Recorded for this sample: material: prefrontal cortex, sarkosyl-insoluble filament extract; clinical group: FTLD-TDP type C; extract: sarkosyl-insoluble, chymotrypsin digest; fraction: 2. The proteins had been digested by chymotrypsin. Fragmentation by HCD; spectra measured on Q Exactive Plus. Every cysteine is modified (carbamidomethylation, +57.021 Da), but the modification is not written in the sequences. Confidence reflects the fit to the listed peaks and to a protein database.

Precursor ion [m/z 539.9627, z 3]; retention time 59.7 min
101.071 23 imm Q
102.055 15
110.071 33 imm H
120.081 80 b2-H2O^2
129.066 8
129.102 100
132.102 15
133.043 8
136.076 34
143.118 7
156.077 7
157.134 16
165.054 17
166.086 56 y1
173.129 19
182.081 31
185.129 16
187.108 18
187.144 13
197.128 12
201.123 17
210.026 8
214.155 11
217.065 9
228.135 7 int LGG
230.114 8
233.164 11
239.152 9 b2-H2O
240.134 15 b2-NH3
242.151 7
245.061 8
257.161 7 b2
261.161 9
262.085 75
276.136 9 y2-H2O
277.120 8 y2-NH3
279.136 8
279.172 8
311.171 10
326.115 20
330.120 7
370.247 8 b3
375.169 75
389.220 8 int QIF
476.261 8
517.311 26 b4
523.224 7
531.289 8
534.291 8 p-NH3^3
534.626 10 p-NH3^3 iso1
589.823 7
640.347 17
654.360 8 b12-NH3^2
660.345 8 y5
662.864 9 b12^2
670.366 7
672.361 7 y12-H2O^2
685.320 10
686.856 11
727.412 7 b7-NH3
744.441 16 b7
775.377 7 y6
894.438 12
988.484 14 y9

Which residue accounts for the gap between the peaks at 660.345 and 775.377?
Gap: 115.032 | Match: aspartate (D) | Residue mass: 115.027

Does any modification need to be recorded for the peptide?
The answer is no.

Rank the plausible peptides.
KQIFLGGVDKHTQF
Probability correct: 99%

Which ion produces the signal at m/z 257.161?
Peak at m/z 257.161, assigned b2: the first 2 residues (KQ), charge 1+.

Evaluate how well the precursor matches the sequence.
That is an error of -0.7 ppm, since the calculated m/z is 539.9631.

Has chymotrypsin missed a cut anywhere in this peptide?
No cut occurred after F4 and L5, so the count is 2.

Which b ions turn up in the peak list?
b2, b3, b4, b7 and b12.